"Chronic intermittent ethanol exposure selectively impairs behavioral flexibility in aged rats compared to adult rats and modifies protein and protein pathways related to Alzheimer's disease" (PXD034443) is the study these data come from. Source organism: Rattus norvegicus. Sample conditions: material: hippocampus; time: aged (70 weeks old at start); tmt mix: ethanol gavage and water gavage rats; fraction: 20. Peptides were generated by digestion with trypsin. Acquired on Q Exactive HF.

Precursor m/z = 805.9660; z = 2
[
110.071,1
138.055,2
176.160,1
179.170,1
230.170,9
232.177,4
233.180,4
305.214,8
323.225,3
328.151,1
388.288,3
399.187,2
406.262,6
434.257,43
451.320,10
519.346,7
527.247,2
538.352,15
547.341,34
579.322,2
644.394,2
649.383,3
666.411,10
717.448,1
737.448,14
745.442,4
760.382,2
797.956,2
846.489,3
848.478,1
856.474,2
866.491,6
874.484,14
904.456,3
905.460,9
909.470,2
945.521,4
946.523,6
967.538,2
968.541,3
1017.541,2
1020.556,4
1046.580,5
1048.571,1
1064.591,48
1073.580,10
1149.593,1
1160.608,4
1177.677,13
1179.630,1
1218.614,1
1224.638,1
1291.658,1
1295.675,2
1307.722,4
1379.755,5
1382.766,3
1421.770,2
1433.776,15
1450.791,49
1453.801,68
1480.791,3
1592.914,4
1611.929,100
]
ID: [TMTpro]-ELPTEAQSK[TMTpro]
Estimated probability: 0.99
Runners-up: -
PTMs: a TMTpro tag on the N-terminus and a TMTpro tag on K9
Chemical formula: C58[13C]14H121N13[15N]4O23
Theoretical neutral mass: 1609.9172 Da
Explained intensity: 46%
Bonds covered: 8 of 8
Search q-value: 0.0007
Species: Rattus norvegicus
Fragment assignments: whole tag at 305.214, internal PTE at 328.151, internal PTEA at 399.187, a1 at 406.262, b1 at 434.257, y1 at 451.320, a2 at 519.346, internal PTEAQ at 527.247, y2 at 538.352, b2 at 547.341, b3 at 644.394, y3-NH3 at 649.383, y3 at 666.411, a4 at 717.448, y4 at 737.448, b4 at 745.442, a5 at 846.489, y5-H2O at 848.478, b5-H2O at 856.474, y5 at 866.491, b5 at 874.484, b6 at 945.521, y6 at 967.538, y7-H2O at 1046.580, y7 at 1064.591, b7 at 1073.580, b8 at 1160.608, y8 at 1177.677